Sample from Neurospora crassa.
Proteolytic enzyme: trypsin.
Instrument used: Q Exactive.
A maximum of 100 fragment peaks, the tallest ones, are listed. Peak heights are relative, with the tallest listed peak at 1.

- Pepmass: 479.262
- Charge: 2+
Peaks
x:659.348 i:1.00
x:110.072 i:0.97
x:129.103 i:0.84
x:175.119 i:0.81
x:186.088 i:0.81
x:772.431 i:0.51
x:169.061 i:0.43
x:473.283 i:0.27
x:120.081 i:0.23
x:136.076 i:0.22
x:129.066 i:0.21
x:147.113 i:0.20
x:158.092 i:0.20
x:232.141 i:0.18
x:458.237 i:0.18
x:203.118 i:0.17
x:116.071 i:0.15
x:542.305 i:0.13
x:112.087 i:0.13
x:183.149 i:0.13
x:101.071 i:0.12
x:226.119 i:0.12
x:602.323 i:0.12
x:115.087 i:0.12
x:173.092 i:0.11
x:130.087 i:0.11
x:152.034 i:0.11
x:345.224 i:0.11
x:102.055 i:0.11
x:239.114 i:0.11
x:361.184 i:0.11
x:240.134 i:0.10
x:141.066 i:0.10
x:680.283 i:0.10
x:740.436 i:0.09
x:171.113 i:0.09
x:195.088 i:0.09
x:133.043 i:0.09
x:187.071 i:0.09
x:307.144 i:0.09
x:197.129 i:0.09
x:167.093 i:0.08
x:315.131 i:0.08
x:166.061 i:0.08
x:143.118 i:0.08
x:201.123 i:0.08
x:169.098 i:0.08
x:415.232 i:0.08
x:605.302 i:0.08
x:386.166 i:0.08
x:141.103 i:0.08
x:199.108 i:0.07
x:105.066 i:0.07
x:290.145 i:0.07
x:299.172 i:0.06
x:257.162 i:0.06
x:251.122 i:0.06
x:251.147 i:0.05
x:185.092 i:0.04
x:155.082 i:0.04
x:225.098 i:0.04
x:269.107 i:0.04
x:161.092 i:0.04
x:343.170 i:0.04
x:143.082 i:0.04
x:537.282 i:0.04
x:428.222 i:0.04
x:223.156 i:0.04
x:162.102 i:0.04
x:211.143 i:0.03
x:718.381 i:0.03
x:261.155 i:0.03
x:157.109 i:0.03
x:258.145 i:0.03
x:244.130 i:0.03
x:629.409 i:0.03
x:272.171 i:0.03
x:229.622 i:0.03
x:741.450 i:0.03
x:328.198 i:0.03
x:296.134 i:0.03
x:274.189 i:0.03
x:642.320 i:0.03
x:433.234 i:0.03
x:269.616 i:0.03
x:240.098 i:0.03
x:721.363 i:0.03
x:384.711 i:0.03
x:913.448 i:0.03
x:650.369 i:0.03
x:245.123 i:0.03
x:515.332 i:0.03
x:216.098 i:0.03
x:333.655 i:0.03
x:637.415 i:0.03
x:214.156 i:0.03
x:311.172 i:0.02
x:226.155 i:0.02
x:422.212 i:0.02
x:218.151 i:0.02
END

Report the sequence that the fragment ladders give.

The precursor has m/z 479.262 and charge 2+, which gives a neutral mass of 956.509 Da.

y series from the C-terminal end, starting value H2O + H+ (19.018):
y1 175.119: +156.101 = R
y2 274.189: +99.070 = V
y3 345.224: +71.035 = A
y4 473.283: +128.059 = Q
y5 602.323: +129.040 = E
y6 659.348: +57.025 = G
y7 772.431: +113.083 = L/I
From the final y ion to the full peptide (MH+): 185.09 = a gap that could be A + N, or G + Q

Beginning at a proton (1.007), read the b ions from the N-terminus:
b2 186.088: +185.081 = a gap that could be A + N, or G + Q
b3 299.172: +113.084 = L/I

Reading, N- to C-terminus: {185.081}LGEQAVR (unresolved stretches are given as masses). Any L could be I.

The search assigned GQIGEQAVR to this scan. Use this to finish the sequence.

GQ accounts for the 185.081 gap (calc. 185.080).
Peptide mass: 956.504 Da (calculated).

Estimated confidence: 0.99
Explained peaks: 101.071 (imm Q), 102.055 (imm E), 112.087 (imm R-NH3), 157.109 (y1-H2O), 158.092 (a2), 169.061 (b2-NH3), 175.119 (y1), 186.088 (b2), 257.162 (y2-NH3), 274.189 (y2), 299.172 (b3), 315.131 (internal GEQ), 328.198 (y3-NH3), 345.224 (y3), 386.166 (internal GEQA), 473.283 (y4), 602.323 (y5), 642.320 (y6-NH3), 659.348 (y6), 772.431 (y7)